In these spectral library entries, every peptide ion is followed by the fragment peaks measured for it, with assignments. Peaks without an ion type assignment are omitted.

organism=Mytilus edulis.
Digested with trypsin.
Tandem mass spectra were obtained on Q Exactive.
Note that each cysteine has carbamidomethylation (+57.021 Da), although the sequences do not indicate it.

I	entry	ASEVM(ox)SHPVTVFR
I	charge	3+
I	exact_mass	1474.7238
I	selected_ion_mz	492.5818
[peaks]
102.055 | 15 E immonium / 104.053 | 28 M immonium / 110.071 | 43 H immonium /
112.087 | 3 R-NH3 immonium / 120.080 | 45 F immonium / 131.081 | 17 a2 /
141.065 | 12 b2-H2O / 158.092 | 19 y1-NH3 / 159.076 | 13 b2 /
175.118 | 78 y1 / 305.159 | 10 y2-NH3 / 322.186 | 9 y2 /
359.715 | 8 y6²⁺ / 428.246 | 10 y7²⁺ / 522.303 | 10 y4 /
594.813 | 8 y10²⁺ / 621.371 | 10 y5 / 718.422 | 100 y6 /
855.476 | 8 y7 / 942.512 | 12 y8 / 1025.548 | 4 y9-CH4SO
$$$$
Reliability: 0.99

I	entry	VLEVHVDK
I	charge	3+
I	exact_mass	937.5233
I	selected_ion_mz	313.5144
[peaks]
72.081 | 100 V immonium / 84.045 | 4 E-H2O immonium / 84.081 | 29 K-NH3 immonium /
86.097 | 91 L/I immonium / 102.055 | 3 E immonium / 110.071 | 20 H immonium /
129.102 | 18 y1-H2O / 130.086 | 14 y1-NH3 / 147.112 | 20 y1 /
185.164 | 9 a2 / 209.139 | 11 internal VH-CO / 215.138 | 18 internal LE-CO /
237.133 | 20 internal VH / 243.133 | 9 internal LE / 249.636 | 7 y4²⁺ /
262.138 | 8 y2 / 299.171 | 3 y5²⁺ / 336.202 | 5 internal VHV /
348.166 | 9 internal EVH-H2O / 352.161 | 5 internal HVD / 354.686 | 6 y6-H2O²⁺ /
361.206 | 8 y3 / 366.176 | 11 internal EVH / 420.236 | 1 y7²⁺ /
451.228 | 3 internal VHVD / 465.244 | 1 internal EVHV / 479.261 | 1 internal LEVH /
498.267 | 12 y4 / 597.335 | 11 y5 / 708.360 | 3 y6-H2O /
726.376 | 5 y6
$$$$
Reliability: 0.99